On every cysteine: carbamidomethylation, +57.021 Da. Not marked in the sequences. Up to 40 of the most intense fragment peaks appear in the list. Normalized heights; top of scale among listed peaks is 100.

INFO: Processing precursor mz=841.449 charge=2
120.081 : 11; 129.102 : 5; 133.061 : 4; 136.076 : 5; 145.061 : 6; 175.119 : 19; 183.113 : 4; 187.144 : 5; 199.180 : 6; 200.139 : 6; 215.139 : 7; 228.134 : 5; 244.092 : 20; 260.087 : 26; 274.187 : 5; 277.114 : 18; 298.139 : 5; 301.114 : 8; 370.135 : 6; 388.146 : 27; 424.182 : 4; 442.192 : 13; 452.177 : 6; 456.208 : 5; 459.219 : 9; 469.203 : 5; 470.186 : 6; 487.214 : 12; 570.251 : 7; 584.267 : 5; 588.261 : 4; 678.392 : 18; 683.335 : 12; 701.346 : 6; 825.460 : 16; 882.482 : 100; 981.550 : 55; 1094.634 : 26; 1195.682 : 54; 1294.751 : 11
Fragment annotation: 120.081 imm(F) | 145.061 b2 | 175.119 y1 | 187.144 internal TL-28 | 200.139 internal QV-28 | 215.139 internal TL | 228.134 internal QV | 244.092 internal DQ | 260.087 b3 | 274.187 y2 | 301.114 internal GDQ | 370.135 b4-18 | 388.146 b4 | 459.219 a5 | 469.203 b5-18 | 470.186 b5-17 | 487.214 b5 | 570.251 b6-18 | 588.261 b6 | 678.392 y6 | 683.335 b7-18 | 701.346 b7 | 825.460 y7 | 882.482 y8 | 981.550 y9 | 1094.634 y10 | 1195.682 y11 | 1294.751 y12
Best match: SGDQVTLVGFGSFIVR
Confidence: almost certain, 99%
Modifications: none
Molecular formula: C76H120N20O23
Intensity explained: 86%
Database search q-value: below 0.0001
From protein: DNA-binding protein HU-beta (hupB, B6EHK7)
Protein's organism: Aliivibrio salmonicida
Order not fixed by the main ion series: S1-G2, G11-I14

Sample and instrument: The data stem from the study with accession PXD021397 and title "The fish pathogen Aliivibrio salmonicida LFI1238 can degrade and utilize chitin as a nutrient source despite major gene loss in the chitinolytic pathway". Origin (species): Aliivibrio salmonicida LFI1238. Experimental condition: strain: LFI1238; medium: minimal medium with 1% beta-chitin as sole carbon source; time: mid-exponential phase. Proteolysis: trypsin. The peptide ions were fragmented by HCD; the mass spectrometer was Q Exactive.